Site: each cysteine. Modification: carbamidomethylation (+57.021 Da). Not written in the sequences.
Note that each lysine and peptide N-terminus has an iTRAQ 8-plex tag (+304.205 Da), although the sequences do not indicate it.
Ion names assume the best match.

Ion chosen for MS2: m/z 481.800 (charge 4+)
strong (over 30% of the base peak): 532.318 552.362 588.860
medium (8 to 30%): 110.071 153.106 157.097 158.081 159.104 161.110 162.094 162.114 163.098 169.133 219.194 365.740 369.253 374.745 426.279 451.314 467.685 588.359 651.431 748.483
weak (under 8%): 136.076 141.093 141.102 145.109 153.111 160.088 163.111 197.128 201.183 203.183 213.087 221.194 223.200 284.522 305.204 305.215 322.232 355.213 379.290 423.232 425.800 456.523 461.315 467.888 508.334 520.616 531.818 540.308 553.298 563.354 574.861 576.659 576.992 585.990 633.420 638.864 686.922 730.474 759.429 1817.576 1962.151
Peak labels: 451.31 = y1, 552.36 = y2, 651.43 = y3, 748.48 = y4, 374.75 = y4++, 426.28 = b2++, 532.32 = b4++, 588.86 = b5++, 686.92 = b7++, 633.42 = y3-H2O, 730.47 = y4-H2O, 365.74 = y4-H2O++, 169.13 = PV-CO internal, 197.13 = PV internal, 213.09 = PD internal, 305.22 = whole tag
Rank 1: KNPDLPVTK 99%
Backbone bonds with an ion: 6 of 8 | Neutral mass: 1923.171 Da | Order taken from the database: K1-N2, P3-D4

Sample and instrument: Sample: Phaeodactylum tricornutum. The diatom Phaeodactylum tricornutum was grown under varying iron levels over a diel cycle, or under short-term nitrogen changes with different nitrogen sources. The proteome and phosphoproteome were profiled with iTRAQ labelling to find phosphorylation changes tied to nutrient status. Sample details: material: cells; fraction: fraction 3. Tandem mass spectra were obtained on LTQ Orbitrap Velos.